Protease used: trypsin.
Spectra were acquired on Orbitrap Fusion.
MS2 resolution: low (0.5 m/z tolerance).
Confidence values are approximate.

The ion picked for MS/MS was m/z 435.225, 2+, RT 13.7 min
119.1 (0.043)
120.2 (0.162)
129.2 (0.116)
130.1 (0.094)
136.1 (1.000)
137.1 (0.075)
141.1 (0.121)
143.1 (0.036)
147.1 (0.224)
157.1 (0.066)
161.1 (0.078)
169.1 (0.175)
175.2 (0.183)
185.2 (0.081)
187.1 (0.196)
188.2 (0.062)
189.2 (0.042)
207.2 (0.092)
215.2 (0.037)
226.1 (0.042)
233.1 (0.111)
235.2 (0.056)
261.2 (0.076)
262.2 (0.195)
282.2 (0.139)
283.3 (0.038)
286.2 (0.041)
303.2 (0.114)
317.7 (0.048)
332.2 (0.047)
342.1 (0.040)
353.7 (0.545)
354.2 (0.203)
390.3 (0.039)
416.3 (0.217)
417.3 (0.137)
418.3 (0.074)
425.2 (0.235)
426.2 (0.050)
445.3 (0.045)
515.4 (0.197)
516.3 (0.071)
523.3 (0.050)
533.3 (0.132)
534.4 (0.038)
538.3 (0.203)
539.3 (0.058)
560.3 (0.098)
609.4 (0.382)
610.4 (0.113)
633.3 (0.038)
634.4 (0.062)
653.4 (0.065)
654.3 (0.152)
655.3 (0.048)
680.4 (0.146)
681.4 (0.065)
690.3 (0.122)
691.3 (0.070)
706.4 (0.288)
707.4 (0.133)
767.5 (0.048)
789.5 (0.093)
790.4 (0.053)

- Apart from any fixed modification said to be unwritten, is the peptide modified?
  Nope.

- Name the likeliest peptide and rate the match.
  YPALYDK (confidence 99%)

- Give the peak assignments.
    129.2 y1-H2O
  147.1 y1
  233.1 a2
  261.2 b2
  262.2 y2
  332.2 b3
  353.7 y6^2+
  425.2 y3
  445.3 b4
  538.3 y4
  539.3 y4 13C
  609.4 y5
  610.4 y5 13C
  706.4 y6
  707.4 y6 13C

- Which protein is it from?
  AAA family ATPase, CDC48 subfamily (Nmar_0101, A9A140), residues 472 to 478.

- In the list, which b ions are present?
  b2, b3 and b4.